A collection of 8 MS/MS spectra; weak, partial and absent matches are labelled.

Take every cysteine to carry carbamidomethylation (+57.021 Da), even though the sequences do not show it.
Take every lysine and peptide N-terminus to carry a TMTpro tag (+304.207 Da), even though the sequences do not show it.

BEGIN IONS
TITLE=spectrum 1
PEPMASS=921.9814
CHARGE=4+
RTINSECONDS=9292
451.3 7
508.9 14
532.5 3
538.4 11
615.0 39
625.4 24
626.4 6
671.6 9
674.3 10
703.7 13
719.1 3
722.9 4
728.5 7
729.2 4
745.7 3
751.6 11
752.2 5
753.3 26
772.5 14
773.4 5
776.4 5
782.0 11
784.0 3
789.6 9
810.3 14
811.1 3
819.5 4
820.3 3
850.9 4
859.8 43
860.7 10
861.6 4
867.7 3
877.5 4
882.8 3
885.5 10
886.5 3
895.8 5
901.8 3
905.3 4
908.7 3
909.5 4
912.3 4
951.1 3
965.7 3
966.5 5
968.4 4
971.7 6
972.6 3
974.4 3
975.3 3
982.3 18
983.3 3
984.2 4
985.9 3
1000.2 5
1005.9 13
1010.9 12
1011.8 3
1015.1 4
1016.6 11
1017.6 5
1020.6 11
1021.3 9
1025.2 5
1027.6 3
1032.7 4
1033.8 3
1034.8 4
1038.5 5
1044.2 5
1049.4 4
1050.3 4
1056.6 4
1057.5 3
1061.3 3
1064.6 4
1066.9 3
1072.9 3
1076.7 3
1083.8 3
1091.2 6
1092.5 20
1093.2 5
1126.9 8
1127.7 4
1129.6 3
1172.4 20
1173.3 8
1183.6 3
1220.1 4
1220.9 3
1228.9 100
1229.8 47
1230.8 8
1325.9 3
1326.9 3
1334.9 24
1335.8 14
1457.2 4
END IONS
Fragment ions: 451.3: y1 +K, 538.4: y2 +S, 625.4: y3 +S, 772.5: y4 +F, 1016.6: y6 +PF, 508.9: y6^2, 615.0: y8^2 +PD, 671.6: y9^2 +L, 751.6: y10^2 +C, 703.7: b9^2, 753.3: b10^2 +V, 810.3: b11^2 +N, 859.8: b12^2 +V, 1010.9: b15^2 +MN[+0.9840]G, 1092.5: b16^2 +Y, 1457.2: b22^2, 1228.9: b18^2 or y8, 626.4: y3 isotope, 773.4: y4 isotope, 1017.6: y6 isotope
Match: VFHYVLDNLVNVMN[+0.9840]GYCLPDPFFSSK
Assignment confidence: 50%
Other contenders: VFHYVLDN[+0.9840]LVNVMNGYCLPDPFFSSK 25%; VFHYVLDNLVN[+0.9840]VMNGYCLPDPFFSSK 10%
From protein: Acetyl-CoA carboxylase 1 (ACACA, Q13085)
Observed mass: 3683.896 Da

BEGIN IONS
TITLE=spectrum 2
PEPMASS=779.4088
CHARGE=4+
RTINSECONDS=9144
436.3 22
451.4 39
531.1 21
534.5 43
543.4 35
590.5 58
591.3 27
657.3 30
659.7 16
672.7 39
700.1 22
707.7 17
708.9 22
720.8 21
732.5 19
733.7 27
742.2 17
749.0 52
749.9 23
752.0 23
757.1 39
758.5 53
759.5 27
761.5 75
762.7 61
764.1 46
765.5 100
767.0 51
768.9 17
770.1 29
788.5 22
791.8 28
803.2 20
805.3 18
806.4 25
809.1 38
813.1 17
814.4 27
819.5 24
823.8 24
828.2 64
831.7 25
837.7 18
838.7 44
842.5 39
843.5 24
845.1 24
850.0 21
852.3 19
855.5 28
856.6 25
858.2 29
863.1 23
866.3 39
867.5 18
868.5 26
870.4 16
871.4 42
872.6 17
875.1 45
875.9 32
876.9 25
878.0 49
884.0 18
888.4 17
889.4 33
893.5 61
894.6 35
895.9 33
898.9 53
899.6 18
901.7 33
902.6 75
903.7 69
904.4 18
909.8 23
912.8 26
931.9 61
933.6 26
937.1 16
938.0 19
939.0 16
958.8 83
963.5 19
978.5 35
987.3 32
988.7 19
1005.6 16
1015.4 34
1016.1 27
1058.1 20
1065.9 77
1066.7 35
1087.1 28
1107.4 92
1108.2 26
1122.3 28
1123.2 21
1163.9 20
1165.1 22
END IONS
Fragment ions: 543.4: y4, 657.3: y5 +N, 788.5: y6 +M, 902.6: y14^2, 1015.4: y16^2 +LL, 749.0: y18^3 +IT, 590.5: b3 +SVV, 758.5: b5 +PA, 591.3: b3 isotope, 759.5: b5 isotope
Match: SVVPALITLLQ[+0.9840]MEHNFDIMNHACR
Assignment confidence: 45%
Other contenders: SVVPALITLLQMEHN[+0.9840]FDIMNHACR 30%; SVVPALITLLQMEHNFDIMNHACR selected as M+1 15%
From protein: E3 ubiquitin-protein ligase TRIP12 (TRIP12, Q14669)
Observed mass: 3113.606 Da

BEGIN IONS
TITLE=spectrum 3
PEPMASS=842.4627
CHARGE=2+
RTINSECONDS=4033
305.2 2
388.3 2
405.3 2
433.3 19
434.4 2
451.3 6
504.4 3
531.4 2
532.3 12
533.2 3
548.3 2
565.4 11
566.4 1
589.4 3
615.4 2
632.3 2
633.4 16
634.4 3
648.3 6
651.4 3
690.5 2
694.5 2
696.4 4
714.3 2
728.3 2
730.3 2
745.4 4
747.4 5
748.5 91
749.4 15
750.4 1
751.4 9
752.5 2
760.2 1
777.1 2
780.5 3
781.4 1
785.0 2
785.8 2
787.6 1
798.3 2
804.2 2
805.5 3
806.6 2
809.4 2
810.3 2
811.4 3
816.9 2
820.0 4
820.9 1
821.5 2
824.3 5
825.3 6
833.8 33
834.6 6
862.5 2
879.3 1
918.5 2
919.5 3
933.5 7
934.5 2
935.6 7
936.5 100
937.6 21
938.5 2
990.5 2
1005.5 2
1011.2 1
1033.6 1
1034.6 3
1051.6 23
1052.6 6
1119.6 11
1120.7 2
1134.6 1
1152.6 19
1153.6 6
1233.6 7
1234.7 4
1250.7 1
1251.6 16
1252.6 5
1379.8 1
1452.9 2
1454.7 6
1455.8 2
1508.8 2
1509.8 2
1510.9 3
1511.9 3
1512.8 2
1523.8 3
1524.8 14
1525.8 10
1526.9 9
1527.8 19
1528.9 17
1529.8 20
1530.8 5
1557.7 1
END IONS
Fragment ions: 451.3: y1 +K, 565.4: y2 +N, 694.5: y3 +E, 751.4: y4 +G, 936.5: y6 +GQ, 1051.6: y7 +N[+0.9840], 1152.6: y8 +T, 1251.6: y9 +V, 433.3: b1 +Q, 532.3: b2 +V, 633.4: b3 +T, 748.5: b4 +N[+0.9840], 805.5: b5 +G, 933.5: b6 +Q, 990.5: b7 +G, 1119.6: b8 +E, 1233.6: b9 +N, 918.5: y6-18, 919.5: y6-17, 1034.6: y7-17, 405.3: a1, 504.4: a2, 833.8: precursor-18^2, 533.2: b2 isotope, 566.4: y2 isotope, 634.4: b3 isotope, 749.4: b4 isotope, 752.5: y4 isotope, 806.6: b5 isotope, 934.5: b6 isotope, 937.6: y6 isotope, 1052.6: y7 isotope, 1120.7: b8 isotope, 1153.6: y8 isotope, 1252.6: y9 isotope
Match: QVTN[+0.9840]GQGENK
Assignment confidence: 98%
Modifications: deamidation on N4
From protein: C-Jun-amino-terminal kinase-interacting protein 4 (SPAG9, O60271)
Observed mass: 1682.911 Da

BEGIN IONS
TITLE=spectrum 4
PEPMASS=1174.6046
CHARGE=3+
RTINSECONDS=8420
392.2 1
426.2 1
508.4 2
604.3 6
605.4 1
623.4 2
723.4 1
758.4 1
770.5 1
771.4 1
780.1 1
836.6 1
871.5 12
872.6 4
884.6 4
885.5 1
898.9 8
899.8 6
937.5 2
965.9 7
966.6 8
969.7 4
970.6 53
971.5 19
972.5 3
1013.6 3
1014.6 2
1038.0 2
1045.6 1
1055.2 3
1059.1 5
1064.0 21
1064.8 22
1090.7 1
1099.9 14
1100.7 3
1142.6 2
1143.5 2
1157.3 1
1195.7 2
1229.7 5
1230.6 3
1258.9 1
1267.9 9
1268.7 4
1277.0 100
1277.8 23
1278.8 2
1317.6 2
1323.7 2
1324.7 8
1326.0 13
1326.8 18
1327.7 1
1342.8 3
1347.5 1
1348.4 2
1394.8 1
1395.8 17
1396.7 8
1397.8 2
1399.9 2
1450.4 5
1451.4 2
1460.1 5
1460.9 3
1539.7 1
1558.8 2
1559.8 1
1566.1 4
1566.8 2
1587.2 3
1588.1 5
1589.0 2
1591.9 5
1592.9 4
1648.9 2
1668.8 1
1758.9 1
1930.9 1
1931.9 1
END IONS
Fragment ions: 508.4: y2 +GK, 623.4: y3 +D, 884.6: y5 +NF, 1013.6: y6 +E, 1229.7: y8 +SE, 1342.8: y9 +L, 1930.9: y15, 965.9: y15^2, 1064.0: y17^2 +PV, 1099.9: y18^2 +A, 1277.0: y21^2 +PQE, 1326.0: y22^2 +V, 1460.1: y25^2 +PGI, 1566.1: y27^2 +PD, 604.3: b3 +SPD, 871.5: b6 +PGI, 970.6: b7 +V, 1195.7: b9 +PQ, 1395.8: b11 +EA, 1591.9: b13 +PV, 1648.9: b14 +G, 1450.4: b25^2, 1055.2: y17-18^2, 1267.9: y21-18^2, 605.4: b3 isotope, 872.6: b6 isotope, 885.5: y5 isotope, 971.5: b7 isotope, 1014.6: y6 isotope, 1230.6: y8 isotope, 1396.7: b11 isotope, 1592.9: b13 isotope, 1931.9: y15 isotope
Match: SPDPGIVPQEAPVGN[+0.9840]SLSELSEENFDGK
Assignment confidence: 95%
Modifications: deamidation on N15
From protein: Protein transport protein Sec16A (SEC16A, O15027)
Observed mass: 3520.792 Da

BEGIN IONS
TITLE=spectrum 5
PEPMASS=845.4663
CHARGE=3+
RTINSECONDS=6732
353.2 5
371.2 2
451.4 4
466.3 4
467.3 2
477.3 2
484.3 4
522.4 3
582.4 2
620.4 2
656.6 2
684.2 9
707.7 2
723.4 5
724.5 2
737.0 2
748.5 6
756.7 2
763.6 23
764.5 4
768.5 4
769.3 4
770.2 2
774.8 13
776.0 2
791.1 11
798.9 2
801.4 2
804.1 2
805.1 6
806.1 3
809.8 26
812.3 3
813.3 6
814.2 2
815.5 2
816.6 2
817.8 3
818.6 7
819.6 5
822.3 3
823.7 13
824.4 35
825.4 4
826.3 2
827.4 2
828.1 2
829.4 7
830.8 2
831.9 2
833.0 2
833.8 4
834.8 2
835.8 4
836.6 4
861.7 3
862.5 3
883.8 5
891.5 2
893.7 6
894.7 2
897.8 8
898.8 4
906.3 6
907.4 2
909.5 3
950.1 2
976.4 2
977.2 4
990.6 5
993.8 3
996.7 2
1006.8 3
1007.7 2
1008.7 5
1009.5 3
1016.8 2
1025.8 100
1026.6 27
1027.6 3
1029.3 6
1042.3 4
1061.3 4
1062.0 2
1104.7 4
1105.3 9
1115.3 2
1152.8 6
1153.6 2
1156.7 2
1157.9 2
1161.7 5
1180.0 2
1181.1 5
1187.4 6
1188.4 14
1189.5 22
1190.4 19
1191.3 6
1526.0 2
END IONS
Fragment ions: 451.4: y1 +K, 768.5: y4 +GEM, 996.7: y6 +VE, 763.6: y8^2 +PK, 906.3: y11^2 +VSV, 477.3: b2 +GD, 723.4: b4 +MD, 822.3: b5 +V, 909.5: b6 +S, 1008.7: b7 +V, 1105.3: b8 +P, 891.5: b6-18, 809.8: b10-18^2, 724.5: b4 isotope, 1009.5: b7 isotope
Match: GDMDVSVPKVEGEMK selected as M+1
Assignment confidence: 99%
Modifications: only the fixed ones
From protein: Neuroblast differentiation-associated protein AHNAK (AHNAK, Q09666)
Observed mass: 2533.377 Da (M+1 peak)

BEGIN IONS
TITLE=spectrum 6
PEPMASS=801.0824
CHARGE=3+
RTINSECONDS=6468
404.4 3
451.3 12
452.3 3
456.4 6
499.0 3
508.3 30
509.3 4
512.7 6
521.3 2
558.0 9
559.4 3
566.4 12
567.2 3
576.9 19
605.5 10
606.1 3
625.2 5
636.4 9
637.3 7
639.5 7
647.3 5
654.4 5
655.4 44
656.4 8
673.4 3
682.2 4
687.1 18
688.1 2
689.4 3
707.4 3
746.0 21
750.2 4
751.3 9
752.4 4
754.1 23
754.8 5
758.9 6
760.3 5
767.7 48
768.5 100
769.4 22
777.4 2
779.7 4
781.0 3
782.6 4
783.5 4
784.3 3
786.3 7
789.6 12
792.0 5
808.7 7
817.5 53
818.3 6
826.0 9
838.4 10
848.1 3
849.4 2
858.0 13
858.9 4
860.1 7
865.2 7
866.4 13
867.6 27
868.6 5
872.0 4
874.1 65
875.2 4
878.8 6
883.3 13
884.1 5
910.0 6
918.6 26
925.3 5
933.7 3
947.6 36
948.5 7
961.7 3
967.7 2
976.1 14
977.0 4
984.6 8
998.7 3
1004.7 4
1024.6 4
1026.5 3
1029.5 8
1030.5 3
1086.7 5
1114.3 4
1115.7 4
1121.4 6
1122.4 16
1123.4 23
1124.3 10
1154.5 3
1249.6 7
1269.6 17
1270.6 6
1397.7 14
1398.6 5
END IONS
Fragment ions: 451.3: y1 +K, 508.3: y2 +G, 655.4: y3 +F, 768.5: y4 +L, 867.6: y5 +V, 782.6: y11^2, 848.1: y12^2 +M, 883.3: y13^2 +A, 984.6: y15^2 +SD, 521.3: b2 +ES, 636.4: b3 +D, 707.4: b4 +A, 838.4: b5 +M, 925.3: b6 +S, 1026.5: b7 +T, 1154.5: b8 +Q, 1269.6: b9 +D, 1397.7: b10 +Q, 767.7: b11^2 +H, 817.5: b12^2 +V, 874.1: b13^2 +L, 947.6: b14^2 +F, 976.1: b15^2 +G, 1115.7: y7-17, 452.3: y1 isotope, 509.3: y2 isotope, 656.4: y3 isotope, 769.4: y4 isotope, 868.6: y5 isotope, 1270.6: b9 isotope, 1398.6: b10 isotope
Match: ESDAMSTQDQHVLFGK
Assignment confidence: 99%
Modifications: only the fixed ones
From protein: A-kinase anchor protein 9 (AKAP9, Q99996)
Observed mass: 2400.225 Da

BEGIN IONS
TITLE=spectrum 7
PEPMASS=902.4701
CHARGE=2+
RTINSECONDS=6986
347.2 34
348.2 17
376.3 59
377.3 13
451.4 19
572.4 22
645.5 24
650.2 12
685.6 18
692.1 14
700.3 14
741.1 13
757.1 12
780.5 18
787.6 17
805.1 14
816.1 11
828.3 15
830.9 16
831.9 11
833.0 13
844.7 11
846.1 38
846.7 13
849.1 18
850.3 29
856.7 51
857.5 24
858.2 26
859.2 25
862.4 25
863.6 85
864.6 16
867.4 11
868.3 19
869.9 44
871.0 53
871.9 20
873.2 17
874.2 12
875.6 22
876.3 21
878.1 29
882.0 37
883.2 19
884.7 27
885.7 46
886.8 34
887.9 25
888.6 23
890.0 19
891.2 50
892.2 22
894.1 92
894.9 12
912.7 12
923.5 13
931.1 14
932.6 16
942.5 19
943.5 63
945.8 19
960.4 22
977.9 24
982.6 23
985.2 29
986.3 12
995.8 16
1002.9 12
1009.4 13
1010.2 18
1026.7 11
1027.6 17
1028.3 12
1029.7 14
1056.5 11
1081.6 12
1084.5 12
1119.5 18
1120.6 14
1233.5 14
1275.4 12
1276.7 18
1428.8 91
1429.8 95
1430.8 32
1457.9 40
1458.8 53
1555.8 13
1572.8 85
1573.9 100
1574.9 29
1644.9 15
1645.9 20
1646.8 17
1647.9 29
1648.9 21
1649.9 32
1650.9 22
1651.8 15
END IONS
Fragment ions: 347.2: y3 +N[+0.9840]GR, 650.2: y6 +GMD, 1119.5: y10, 1428.8: y13 +PVL, 376.3: b1 +A, 572.4: b3 +PV, 685.6: b4 +L, 912.7: b6 +NL, 1026.7: b7 +N, 1457.9: b11, 1572.8: b12 +N[+0.9840], 1555.8: b12-17, 884.7: a6, 377.3: b1 isotope, 1120.6: y10 isotope, 1573.9: b12 isotope
Match: APVLNLNQGMDN[+0.9840]GR
Assignment confidence: 98%
Modifications: deamidation on N12
From protein: Starch-binding domain-containing protein 1 (STBD1, O95210)
Observed mass: 1802.926 Da

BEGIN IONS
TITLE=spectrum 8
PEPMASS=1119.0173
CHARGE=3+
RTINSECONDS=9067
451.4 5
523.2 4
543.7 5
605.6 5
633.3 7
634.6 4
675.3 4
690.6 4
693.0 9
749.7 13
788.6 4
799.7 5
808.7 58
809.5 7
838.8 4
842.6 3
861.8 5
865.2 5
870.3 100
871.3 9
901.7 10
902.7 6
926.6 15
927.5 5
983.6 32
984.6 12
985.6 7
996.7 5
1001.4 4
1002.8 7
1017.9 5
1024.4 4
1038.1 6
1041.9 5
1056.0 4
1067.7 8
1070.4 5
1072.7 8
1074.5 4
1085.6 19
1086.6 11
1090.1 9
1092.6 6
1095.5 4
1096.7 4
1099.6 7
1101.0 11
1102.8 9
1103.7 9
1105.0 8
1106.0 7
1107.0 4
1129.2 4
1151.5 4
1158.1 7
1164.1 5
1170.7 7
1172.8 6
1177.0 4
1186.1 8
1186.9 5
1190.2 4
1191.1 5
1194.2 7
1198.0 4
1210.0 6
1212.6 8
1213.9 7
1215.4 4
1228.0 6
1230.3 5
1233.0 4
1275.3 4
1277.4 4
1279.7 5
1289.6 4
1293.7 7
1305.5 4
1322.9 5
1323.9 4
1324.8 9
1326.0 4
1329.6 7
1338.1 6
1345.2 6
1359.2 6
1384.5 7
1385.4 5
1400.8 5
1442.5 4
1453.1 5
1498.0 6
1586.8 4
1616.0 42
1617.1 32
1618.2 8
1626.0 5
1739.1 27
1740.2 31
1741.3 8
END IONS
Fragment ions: 451.4: y1 +K, 926.6: y6, 983.6: y7 +G, 1322.9: y10 +LII, 1616.0: y13 +PPV, 808.7: y13^2, 865.2: y14^2 +L, 788.6: b5, 901.7: b6 +I, 1103.7: b8 +TT, 693.0: b11^2 +PLA, 1498.0: b12 +I, 749.7: b12^2, 1626.0: b13 +Q, 1739.1: b14 +L, 870.3: b14^2, 1085.6: b8-18, 902.7: b6 isotope, 927.5: y6 isotope, 984.6: y7 isotope, 1086.6: b8-18 isotope, 1323.9: y10 isotope, 1617.1: y13 isotope, 1740.2: b14 isotope
Match: EAVLAITTPLAIQLPPVLIIGPYGTGK selected as M+1
Assignment confidence: 98%
Modifications: only the fixed ones
From protein: Probable helicase with zinc finger domain (HELZ, P42694)
Observed mass: 3354.030 Da (M+1 peak)

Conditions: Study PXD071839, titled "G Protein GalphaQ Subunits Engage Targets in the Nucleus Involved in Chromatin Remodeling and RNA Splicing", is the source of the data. The biological source of the sample is Homo sapiens. Experimental condition: strain: HEK293A; material: cells; extract: streptavidin pulldown of biotinylated proteins; multiplexed conditions: Galphaq(Q209L)-TurboID, Galphaq(wild type)-TurboID, TurboID-CaaX control. The sample was digested using trypsin. Recorded with CID fragmentation (instrument: Orbitrap Fusion). Fragment masses are of low resolution, good to about 0.5 m/z.